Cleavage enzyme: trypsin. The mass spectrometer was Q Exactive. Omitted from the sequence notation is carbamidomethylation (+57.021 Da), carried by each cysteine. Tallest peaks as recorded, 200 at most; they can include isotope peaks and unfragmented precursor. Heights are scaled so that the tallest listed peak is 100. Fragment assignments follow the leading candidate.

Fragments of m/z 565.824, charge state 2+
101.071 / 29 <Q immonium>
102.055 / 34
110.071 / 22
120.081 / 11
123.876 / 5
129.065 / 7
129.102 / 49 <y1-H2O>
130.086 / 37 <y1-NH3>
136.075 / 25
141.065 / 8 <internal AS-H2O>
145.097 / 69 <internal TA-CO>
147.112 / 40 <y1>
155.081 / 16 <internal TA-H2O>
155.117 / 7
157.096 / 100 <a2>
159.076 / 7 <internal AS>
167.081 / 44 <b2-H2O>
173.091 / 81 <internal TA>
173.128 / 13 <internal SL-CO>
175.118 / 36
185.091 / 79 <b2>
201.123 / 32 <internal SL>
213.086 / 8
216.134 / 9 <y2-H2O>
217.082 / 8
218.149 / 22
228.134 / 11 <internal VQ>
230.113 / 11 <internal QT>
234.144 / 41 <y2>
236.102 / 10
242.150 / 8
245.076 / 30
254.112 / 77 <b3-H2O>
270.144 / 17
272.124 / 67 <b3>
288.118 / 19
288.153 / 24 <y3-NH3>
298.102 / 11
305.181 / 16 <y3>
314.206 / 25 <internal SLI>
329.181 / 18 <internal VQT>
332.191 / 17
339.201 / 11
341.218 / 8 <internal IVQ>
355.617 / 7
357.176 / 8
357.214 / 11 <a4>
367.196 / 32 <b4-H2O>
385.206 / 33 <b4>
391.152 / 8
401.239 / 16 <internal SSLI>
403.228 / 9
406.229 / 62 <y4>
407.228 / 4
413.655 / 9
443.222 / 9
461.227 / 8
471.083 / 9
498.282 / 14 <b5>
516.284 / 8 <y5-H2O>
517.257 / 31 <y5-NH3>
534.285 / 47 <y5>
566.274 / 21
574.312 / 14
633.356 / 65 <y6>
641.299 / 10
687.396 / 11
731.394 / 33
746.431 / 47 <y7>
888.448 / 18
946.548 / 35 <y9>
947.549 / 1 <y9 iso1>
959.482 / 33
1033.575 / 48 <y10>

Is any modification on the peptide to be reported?
No, nothing to report.

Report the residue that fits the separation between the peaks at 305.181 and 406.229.
Taking the difference yields 101.048, in agreement with threonine (T), residue mass 101.048.

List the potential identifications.
PSSLIVQTASK - very strong, 99%